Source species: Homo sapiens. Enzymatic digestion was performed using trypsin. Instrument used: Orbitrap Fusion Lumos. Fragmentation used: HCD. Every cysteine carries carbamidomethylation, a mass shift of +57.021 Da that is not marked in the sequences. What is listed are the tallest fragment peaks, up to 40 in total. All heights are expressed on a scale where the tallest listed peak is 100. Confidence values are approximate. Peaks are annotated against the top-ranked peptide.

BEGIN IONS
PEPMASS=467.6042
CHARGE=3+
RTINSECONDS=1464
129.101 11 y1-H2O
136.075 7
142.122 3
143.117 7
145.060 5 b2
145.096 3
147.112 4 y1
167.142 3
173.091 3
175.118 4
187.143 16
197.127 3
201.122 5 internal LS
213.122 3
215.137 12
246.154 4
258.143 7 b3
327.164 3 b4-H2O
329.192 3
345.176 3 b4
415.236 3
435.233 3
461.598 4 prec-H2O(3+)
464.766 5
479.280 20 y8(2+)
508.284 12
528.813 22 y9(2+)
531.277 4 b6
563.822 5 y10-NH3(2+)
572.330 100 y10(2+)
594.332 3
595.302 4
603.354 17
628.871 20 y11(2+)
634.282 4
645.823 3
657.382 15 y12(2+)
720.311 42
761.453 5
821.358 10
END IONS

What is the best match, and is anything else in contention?
1. SGLSVSSLRPNRK | high, 99%